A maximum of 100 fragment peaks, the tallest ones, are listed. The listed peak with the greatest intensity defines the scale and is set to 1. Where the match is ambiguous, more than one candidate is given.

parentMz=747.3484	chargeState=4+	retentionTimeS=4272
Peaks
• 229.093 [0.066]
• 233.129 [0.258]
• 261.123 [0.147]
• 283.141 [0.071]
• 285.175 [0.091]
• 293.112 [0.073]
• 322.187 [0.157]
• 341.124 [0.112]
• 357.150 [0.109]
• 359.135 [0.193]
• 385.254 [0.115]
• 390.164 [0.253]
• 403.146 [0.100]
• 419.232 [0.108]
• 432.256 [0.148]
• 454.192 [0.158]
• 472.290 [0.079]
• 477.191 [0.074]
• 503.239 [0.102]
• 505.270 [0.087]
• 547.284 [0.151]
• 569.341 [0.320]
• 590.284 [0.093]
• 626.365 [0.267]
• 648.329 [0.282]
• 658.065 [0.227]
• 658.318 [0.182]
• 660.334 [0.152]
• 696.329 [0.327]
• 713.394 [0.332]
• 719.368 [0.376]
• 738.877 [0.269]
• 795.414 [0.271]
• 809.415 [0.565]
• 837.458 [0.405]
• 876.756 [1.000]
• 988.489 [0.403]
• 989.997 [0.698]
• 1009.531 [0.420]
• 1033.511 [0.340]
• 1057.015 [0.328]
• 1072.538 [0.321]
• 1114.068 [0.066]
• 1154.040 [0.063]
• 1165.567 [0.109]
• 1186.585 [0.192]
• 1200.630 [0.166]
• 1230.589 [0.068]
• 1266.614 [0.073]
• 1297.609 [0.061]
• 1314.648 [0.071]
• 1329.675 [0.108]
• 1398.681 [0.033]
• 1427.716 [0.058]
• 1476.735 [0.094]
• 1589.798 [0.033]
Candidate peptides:
1) DGWPAMCIHGDKSQPERDWVLNEFR - 90%
Modifications: none
Calculated mass: 2985.3650 Da
Error: -0.2 ppm
Share of listed intensity explained: 22%
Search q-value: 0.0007
From protein: Probable ATP-dependent RNA helicase DDX17 (Ddx17, Q501J6)
Residues: 362-386
Species: Mus musculus
Neutral mass: 2985.364 Da
Peaks accounted for: y(2) +FR at 322.19 | y(4)++ +NE at 283.14 | y(16)++ at 988.49 | y(17)++ +H at 1057.02 | y(20)++ +MCI at 1230.59 | y(22)++ +PA at 1314.65 | y(22)+++ at 876.76 | b(3) +DGW at 359.14 | y(23)-H2O++ at 1398.68 | b(3)-H2O at 341.12 | int(PAMC) at 403.15
Probably mixed in: KNPPSGDLLSPYELFEKANSSSGPSPLR (4+), giving y(4) at 472.29 | y(5) at 569.34 | y(6) at 626.37 | b(7) at 696.33 | y(7) at 713.39 | b(8) at 809.42 | b(10) at 1009.53 | y(11) at 1072.54 | y(12) at 1200.63 | y(13) at 1329.68

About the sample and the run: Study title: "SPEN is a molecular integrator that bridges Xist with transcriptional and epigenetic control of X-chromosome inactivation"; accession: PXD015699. The sample derives from Mus musculus. Conditions of this sample: material: nuclear extract; extract: GFP-trap immunoprecipitate. Digestion enzyme: trypsin. Run on Q Exactive HF-X, fragmented with HCD.